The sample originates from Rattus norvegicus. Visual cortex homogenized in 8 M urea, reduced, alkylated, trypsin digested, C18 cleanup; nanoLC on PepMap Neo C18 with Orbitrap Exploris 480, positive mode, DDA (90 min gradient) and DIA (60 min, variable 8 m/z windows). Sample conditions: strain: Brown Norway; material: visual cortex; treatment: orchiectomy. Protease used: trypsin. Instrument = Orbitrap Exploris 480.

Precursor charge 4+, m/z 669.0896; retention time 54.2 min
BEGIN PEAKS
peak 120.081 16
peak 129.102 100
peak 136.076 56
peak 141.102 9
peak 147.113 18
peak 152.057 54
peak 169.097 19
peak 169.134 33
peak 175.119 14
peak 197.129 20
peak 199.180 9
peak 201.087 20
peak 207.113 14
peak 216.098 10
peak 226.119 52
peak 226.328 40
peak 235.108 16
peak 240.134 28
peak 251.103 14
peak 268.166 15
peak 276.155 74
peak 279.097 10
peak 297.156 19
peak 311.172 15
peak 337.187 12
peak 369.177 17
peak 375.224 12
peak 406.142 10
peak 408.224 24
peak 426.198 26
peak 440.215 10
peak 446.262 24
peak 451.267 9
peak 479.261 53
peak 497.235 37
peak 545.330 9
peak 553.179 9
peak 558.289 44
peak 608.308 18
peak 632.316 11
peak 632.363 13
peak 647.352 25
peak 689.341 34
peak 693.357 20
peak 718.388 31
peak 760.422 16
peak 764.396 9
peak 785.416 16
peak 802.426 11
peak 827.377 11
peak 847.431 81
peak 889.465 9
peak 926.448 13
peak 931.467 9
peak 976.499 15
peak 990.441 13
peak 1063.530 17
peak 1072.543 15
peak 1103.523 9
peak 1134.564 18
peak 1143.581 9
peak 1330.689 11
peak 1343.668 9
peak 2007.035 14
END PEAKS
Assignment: APAPAAPAAEPQAEAPVASSEQSVAVKE
Reliability: confident, 99%
Intensity explained: 47%; Backbone bonds with an ion: 21 of 27; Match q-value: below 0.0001; From protein: Brain acid soluble protein 1 (Basp1, Q05175); Protein positions: 193-220
Fragment annotation:
y2+: 276.16
y3+: 375.22
y4+: 446.26
y5+: 545.33
y6+: 632.36
y7+: 760.42
y8+: 889.47
y9+: 976.50
y10+: 1063.53
y11+: 1134.56
y13+: 1330.69
b2+: 169.10
b3+: 240.13
b4+: 337.19
b5+: 408.22
b6+: 479.26
b8+: 647.35
b9+: 718.39
b10+: 847.43
b12+: 1072.54
b13+: 1143.58
b15+: 1343.67
a2+: 141.10
a6+: 451.27
APV internal: 268.17
PQA internal: 297.16
APAA internal: 311.17
PAAE internal: 369.18
AEPQ internal: 426.20
PQAEA internal: 497.24
Likely also present: DYEEIGPSIC(+57.02)R [z=2] - y1+ 175.12, b2+ 279.10, y5+ 632.32, y6+ 689.34, y7+ 802.43, y8+ 931.47